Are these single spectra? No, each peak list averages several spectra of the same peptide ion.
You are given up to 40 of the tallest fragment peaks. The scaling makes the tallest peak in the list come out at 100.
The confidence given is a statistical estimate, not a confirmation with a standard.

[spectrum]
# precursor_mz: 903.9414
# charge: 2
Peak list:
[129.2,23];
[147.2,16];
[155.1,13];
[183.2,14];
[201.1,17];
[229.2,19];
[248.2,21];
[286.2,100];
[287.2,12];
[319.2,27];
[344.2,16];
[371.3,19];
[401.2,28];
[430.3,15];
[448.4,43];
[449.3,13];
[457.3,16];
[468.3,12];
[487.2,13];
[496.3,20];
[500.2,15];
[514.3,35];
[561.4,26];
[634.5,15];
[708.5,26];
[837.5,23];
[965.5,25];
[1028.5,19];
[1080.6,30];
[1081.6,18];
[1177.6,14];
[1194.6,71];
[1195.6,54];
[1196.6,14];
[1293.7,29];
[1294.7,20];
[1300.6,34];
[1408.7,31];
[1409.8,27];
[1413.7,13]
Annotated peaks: 147.2 = y1 +K; 248.2 = y2 +T; 319.2 = y3 +A; 448.4 = y4 +E; 561.4 = y5 +I; 708.5 = y6 +F; 837.5 = y7 +E; 965.5 = y8 +Q; 1080.6 = y9 +D; 1194.6 = y10 +N; 1293.7 = y11 +V; 1408.7 = y12 +D; 286.2 = b3 +LGD; 514.3 = b5 +LD; 129.2 = y1-H2O; 430.3 = y4-H2O; 1177.6 = y10-NH3; 496.3 = b5-H2O; 371.3 = a4; 449.3 = y4 isotope; 1081.6 = y9 isotope; 1195.6 = y10 isotope; 1294.7 = y11 isotope; 1409.8 = y12 isotope
Top candidate: LGDLDVNDQEFIEATK (secure, 99%)
Chemical formula: C78H123N19O30
Theoretical neutral mass: 1805.8683 Da
Residues whose order the peaks leave open: L1-D3

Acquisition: Sampled organism(s): Zea mays. The peptide ions were fragmented by HCD. Low-resolution MS/MS; allow 0.5 m/z on fragment masses.